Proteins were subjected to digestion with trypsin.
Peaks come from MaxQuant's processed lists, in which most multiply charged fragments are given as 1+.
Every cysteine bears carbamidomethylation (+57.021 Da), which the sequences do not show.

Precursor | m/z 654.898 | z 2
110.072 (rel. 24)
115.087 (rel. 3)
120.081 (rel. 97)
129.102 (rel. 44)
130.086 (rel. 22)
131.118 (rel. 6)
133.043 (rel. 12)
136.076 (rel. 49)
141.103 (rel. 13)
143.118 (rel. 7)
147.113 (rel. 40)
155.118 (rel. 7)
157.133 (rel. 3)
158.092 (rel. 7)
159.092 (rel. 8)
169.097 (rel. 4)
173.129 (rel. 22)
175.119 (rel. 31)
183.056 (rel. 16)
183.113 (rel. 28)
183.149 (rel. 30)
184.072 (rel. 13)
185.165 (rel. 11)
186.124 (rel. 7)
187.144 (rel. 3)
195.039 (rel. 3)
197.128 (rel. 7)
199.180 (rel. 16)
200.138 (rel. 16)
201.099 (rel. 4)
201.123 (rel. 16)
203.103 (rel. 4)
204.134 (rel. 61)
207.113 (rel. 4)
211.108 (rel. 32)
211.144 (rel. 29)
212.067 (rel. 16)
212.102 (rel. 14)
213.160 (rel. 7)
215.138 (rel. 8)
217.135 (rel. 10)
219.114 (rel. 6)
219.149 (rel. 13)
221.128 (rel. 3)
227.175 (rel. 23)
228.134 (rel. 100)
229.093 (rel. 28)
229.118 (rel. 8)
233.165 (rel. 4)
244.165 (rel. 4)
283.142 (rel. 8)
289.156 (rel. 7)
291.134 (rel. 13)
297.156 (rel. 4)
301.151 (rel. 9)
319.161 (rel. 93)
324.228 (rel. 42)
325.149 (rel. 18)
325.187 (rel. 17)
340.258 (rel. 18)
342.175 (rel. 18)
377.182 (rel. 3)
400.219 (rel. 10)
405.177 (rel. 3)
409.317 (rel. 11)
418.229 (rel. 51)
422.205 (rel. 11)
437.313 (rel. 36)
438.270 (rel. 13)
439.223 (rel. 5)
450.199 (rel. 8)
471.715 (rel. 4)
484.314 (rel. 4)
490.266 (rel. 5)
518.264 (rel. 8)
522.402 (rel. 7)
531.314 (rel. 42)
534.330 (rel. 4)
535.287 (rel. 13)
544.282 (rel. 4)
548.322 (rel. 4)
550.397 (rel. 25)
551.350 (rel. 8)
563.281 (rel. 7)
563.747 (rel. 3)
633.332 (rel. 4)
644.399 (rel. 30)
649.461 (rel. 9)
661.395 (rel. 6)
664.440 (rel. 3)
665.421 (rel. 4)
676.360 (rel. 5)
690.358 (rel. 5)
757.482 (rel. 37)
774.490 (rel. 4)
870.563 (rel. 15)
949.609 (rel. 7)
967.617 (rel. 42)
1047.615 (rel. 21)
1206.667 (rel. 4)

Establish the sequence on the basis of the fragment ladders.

Neutral mass 1307.781 Da (precursor m/z 654.898, 2+).

y ladder, starting at 19.018 for water plus a proton, read from the C-terminus:
y1 147.113: +128.095 = K
y2 204.134: +57.021 = G
y3 319.161: +115.027 = perhaps D
y4 418.229: +99.068 = V
y5 531.314: +113.085 = L/I
y6 644.399: +113.085 = L/I
y7 757.482: +113.083 = L/I
y8 870.563: +113.081 = L/I
y9 967.617: +97.054 = P
Last y ion to MH+: 341.17 = a gap that this step does not resolve

b series, reading in from the N-terminus, initial value a proton (1.007):
b2 228.134: +227.127 = a mass that would fit A + R, or L/I + N, or Q + V
b3 342.175: +114.041 = N

Partial sequence: <227.127>NPLLLLV<115.027>GK. Read L as L or I.

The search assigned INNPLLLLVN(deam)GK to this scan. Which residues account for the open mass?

The gap of 227.127 is IN, calculated 227.127.
The gap of 115.027 is N(deam), calculated 115.027.
Calculated mass 1307.781 Da; observed 1307.781 Da.

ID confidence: 0.99
Marked peaks: y1 147.11, y2 204.13, y3 319.16, y4 418.23, y5 531.31, y6 644.40, y7 757.48, y8 870.56, y9 967.62, y9++ 484.31, b2 228.13, b3 342.18, y1-H2O 129.10, y1-NH3 130.09, y2-H2O 186.12, y3-H2O 301.15, y4-H2O 400.22, b2-NH3 211.11, b3-NH3 325.15, b4-NH3 422.21, b5-NH3 535.29, a2 200.14, internal-PLL 324.23, internal-NPL 325.19, internal-LLL 340.26, internal-PLLL 437.31, internal-NPLL 438.27, internal-PLLLL 550.40, internal-PLLLLV 649.46